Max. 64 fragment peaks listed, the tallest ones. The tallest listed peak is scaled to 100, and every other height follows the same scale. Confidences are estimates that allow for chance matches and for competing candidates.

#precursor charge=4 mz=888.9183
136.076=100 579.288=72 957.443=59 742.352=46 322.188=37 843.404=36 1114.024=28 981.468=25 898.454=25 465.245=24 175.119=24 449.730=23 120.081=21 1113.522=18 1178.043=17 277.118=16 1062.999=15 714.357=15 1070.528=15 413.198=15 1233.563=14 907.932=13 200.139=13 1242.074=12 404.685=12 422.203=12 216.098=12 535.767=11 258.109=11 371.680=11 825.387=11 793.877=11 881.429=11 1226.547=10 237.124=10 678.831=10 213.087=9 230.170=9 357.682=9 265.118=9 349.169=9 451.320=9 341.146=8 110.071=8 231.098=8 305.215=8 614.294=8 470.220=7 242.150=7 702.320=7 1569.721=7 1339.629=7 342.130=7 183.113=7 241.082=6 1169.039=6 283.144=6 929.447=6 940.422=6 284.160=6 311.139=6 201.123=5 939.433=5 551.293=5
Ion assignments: 175.119 is y1 +R | 322.188 is y2 +F | 614.294 is y4 +YE | 898.454 is y6 +QR | 449.730 is y6 2+ | 678.831 is y10 2+ | 793.877 is y12 2+ +TE | 907.932 is y14 2+ +EV | 981.468 is y15 2+ +F | 1062.999 is y16 2+ +Y | 1113.522 is y17 2+ +T | 1178.043 is y18 2+ +E | 1242.074 is y19 2+ +Q | 465.245 is b1 +[TMTpro]-C[Carbamidomethyl] | 579.288 is b2 +N | 742.352 is b3 +Y | 843.404 is b4 +T | 957.443 is b5 +N | 1070.528 is b6 +I | 881.429 is y6-NH3 | 1226.547 is y9-NH3 | 1339.629 is y10-NH3 | 1569.721 is y12-NH3 | 1169.039 is y18-H2O 2+ | 1233.563 is y19-NH3 2+ | 825.387 is b4-H2O | 939.433 is b5-H2O | 940.422 is b5-NH3 | 551.293 is a2 | 714.357 is a3 | 929.447 is a5 | 183.113 is internal VT-H2O | 201.123 is internal VT | 213.087 is internal ET-H2O | 216.098 is internal TN | 231.098 is internal ET | 237.124 is internal YT-CO | 242.150 is internal IQ | 258.109 is internal QE | 265.118 is internal YT | 277.118 is internal FE | 283.144 is internal YF-CO | 311.139 is internal YF | 120.081 is immonium F | 136.076 is immonium Y | 305.215 is cleaved tag | 1114.024 is y17 2+ iso1
Candidates:
1) [TMTpro]-C[Carbamidomethyl]NYTNIQETYFEVTELTEDQRYEFR, probability 99%
Modifications: a TMTpro tag on the N-terminus and carbamidomethylation on C1 | Chemical formula: C150[13C]7H231N37[15N]2O53S | Calculated mass: 3551.6476 Da | Share of listed intensity explained: 84% | Bond coverage: 17 of 24 | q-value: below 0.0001 | Protein match: Titin (TTN, Q8WZ42) | Location: 26661-26685 | Precursor neutral mass: 3551.644 Da | Order not shown by the fragments: E12-V13, T14-E15, L16-D19, Q20-R21, Y22-E23

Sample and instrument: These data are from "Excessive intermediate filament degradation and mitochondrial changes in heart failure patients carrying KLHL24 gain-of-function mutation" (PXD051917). Material from Homo sapiens was analysed. The protein sample was treated with trypsin for digestion. Run on Orbitrap Exploris 480, fragmented with HCD.